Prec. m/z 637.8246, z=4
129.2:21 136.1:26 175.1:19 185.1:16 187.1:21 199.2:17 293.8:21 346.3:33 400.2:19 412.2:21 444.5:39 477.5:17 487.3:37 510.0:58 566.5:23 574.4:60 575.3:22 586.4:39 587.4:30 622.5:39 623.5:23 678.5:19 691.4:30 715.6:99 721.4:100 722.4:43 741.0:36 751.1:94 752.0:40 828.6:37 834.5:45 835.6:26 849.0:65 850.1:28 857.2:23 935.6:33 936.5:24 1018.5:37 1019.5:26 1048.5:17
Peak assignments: y1 (175.1) | y3 (400.2) | y4 (487.3) | y5 (574.4) | y6 (721.4) | y7 (834.5) | y8 (935.6) | y9 (1048.5) | b6 (691.4) | b6²⁺ (346.3) | b8²⁺ (444.5) | b9 (1018.5) | b9²⁺ (510.0) | b11²⁺ (622.5) | b13²⁺ (715.6) | b13³⁺ (477.5) | b14²⁺ (751.1) | b16-H2O²⁺ (849.0) | a1 (129.2) | y5 iso1 (575.3) | y6 iso1 (722.4) | y7 iso1 (835.6) | y8 iso1 (936.5) | b9 iso1 (1019.5)
Top hit: RGPDHQPVMPQADALTLFSSPQR, high
Modifications: none | Molecular formula: C110H174N34O34S | Theoretical neutral mass: 2547.2652 Da | Precursor error: +1.6 ppm | Bond coverage: 13 of 22 | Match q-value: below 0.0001 | Organism: Mus musculus | Precursor neutral mass: 2547.269 Da | Order taken from the database: R1-Q6, P7-V8, P10-Q11, A12-D13, P21-Q22

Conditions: The specimen is from Mus musculus. Sample details: strain: TX1072 female embryonic stem cell line or derived clone; material: embryonic stem cell nuclear extract; extract: anti-FLAG immunoprecipitation, on-bead digest. Protease used: trypsin. Fragment spectra were generated by HCD and measured on Orbitrap Fusion. Low-resolution MS/MS; allow 0.5 m/z on fragment masses.